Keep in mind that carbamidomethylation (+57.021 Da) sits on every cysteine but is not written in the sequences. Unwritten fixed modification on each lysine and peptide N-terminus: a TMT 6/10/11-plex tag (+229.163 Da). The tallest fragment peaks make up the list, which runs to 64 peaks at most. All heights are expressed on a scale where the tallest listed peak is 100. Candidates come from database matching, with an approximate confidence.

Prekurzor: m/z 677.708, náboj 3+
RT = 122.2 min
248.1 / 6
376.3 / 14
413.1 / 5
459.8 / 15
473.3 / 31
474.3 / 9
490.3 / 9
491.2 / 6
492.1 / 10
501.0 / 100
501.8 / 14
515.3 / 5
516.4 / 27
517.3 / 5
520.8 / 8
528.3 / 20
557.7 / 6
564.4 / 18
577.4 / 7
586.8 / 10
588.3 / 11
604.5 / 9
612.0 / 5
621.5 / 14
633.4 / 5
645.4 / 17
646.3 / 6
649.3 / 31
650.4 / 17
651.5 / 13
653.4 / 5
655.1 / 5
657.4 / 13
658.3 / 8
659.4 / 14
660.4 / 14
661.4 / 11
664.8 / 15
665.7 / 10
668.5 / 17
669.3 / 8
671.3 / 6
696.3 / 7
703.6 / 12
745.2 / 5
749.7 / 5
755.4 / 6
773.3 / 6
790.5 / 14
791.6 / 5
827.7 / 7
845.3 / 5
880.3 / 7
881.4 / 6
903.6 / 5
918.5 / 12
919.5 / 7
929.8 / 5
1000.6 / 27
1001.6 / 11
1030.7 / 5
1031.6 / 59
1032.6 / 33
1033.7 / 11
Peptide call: VEAPEYIPISDDPK [99%]
Mods: only the fixed ones | Share of listed intensity explained: 49% | Cleavages seen: 9 of 13 | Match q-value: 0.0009 | Neutral mass: 2030.102 Da | Order not fixed by the main ion series: V1-E5
Annotated peaks: [(376.3, "y1+"), (473.3, "y2+"), (474.3, "y2+ iso1"), (501.0, "y7++"), (516.4, "b7++"), (588.3, "y3+"), (621.5, "b9++"), (664.8, "b10++"), (703.6, "y10++ or y4+"), (755.4, "b5+"), (790.5, "y5+"), (791.6, "y5+ iso1"), (903.6, "y6+"), (918.5, "b6+"), (919.5, "b6+ iso1"), (1000.6, "y7+"), (1001.6, "y7+ iso1"), (1031.6, "b7+"), (1032.6, "b7+ iso1")]

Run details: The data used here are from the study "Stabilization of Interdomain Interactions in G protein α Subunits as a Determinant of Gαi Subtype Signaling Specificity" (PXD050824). The sample originates from Homo sapiens. The enzyme used for digestion was trypsin. Instrument: Orbitrap Fusion; fragmentation: CID. Fragment m/z values are accurate only to about 0.5.